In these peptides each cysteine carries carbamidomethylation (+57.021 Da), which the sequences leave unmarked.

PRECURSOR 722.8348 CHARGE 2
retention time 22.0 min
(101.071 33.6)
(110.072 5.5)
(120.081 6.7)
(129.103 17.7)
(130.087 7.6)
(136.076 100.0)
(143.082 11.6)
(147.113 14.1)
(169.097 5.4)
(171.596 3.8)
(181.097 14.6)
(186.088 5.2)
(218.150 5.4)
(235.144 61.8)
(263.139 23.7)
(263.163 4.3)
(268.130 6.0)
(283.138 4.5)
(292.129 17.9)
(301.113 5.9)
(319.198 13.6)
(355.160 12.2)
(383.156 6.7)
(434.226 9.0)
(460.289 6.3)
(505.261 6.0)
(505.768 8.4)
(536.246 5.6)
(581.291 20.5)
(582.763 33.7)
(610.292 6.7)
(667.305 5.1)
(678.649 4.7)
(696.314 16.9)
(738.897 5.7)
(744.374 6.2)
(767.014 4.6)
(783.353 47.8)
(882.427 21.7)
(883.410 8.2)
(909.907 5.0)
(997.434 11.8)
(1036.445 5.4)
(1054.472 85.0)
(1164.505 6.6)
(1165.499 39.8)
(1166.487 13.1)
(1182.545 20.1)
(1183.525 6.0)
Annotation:
* 101.071 = Q immonium
* 120.081 = F immonium
* 129.103 = y1-H2O
* 130.087 = y1-NH3
* 136.076 = Y immonium
* 147.113 = y1
* 186.088 = internal QG
* 218.150 = y2
* 235.144 = a2
* 263.139 = b2
* 292.129 = internal YQ
* 301.113 = internal QGD
* 319.198 = y3
* 434.226 = y4
* 581.291 = y5
* 582.763 = y11-H2O++
* 696.314 = y6
* 783.353 = y7
* 882.427 = y8
* 997.434 = y9
* 1036.445 = y10-H2O
* 1054.472 = y10
* 1164.505 = y11-H2O
* 1165.499 = y11-NH3
* 1182.545 = y11
Best candidate: VYQGDVSDFDTAK
P(correct): 99%
Molecular formula: C63H93N15O24
Theoretical neutral mass: 1443.6518 Da
Mass error: +2.3 ppm
Intensity explained: 79%
Cleavages seen: 11 of 12
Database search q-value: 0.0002
Protein match: 3-oxoacyl-[acyl-carrier-protein] reductase (fabG, B0MI41)
Neutral mass: 1443.655 Da
Stretches of unproven order: V1-Y2

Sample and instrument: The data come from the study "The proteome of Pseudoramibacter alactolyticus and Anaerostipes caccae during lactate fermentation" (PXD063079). Species in the dataset: Anaerostipes caccae and Pseudoramibacter alactolyticus. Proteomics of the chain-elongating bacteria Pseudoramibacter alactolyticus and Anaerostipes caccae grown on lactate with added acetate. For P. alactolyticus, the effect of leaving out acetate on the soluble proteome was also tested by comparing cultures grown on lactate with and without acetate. Cleavage enzyme: trypsin. The measurements used Q Exactive as the mass spectrometer and HCD for fragmentation.